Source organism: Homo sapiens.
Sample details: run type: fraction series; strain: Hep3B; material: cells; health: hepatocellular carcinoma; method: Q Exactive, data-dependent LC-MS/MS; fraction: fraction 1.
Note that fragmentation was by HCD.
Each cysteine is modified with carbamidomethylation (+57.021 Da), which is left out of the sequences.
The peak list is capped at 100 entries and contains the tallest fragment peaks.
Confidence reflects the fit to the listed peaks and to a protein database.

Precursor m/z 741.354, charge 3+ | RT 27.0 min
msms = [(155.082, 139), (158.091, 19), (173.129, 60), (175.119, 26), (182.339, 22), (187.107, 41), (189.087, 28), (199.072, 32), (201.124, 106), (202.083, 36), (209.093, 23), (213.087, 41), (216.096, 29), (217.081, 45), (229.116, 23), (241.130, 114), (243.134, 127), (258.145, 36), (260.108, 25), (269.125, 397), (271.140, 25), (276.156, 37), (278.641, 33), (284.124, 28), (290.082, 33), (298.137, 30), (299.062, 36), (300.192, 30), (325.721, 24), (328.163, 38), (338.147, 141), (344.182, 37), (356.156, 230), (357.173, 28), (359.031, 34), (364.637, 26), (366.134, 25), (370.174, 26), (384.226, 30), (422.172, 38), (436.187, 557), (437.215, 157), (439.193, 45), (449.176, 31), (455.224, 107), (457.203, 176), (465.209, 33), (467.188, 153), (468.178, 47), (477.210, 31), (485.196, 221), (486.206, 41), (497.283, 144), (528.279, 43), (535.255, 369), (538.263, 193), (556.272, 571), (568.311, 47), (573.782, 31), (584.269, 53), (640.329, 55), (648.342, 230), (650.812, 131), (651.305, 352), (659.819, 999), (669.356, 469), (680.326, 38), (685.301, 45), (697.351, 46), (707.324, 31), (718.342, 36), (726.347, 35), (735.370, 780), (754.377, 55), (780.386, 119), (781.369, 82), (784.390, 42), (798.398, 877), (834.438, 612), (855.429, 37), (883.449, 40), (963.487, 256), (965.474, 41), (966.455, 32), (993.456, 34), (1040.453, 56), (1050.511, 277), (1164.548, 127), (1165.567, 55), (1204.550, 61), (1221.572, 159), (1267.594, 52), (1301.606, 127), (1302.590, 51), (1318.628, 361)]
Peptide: [Acetyl]-M[Oxidation]TANSVLEPGNSEVSLVCEK, 90%
Share of listed intensity explained: 59%
Bonds covered: 11 of 19
Organism: Homo sapiens
Fragment annotation:
155.082	internal PG
173.129	internal SL-CO
187.107	internal SV
189.087	internal SE-CO
199.072	internal SE-H2O
201.124	internal SL
202.083	internal NS
217.081	internal SE
229.116	internal EV
243.134	internal LE
258.145	y2-H2O
260.108	internal VC
269.125	internal PGN
276.156	y2
284.124	internal EPG
290.082	internal CE
298.137	b3-CH4SO
300.192	internal SVL
356.156	internal PGNS
436.187	y3
485.196	internal PGNSE
535.255	y4
573.782	y10-H2O^2
584.269	internal PGNSEV
648.342	y5
650.812	y12-H2O^2
651.305	y12-NH3^2
659.819	y12^2
718.342	y6-NH3
735.370	y6
834.438	y7
963.487	y8
1050.511	y9
1164.548	y10
1204.550	y11-NH3
1221.572	y11
1301.606	y12-NH3
1318.628	y12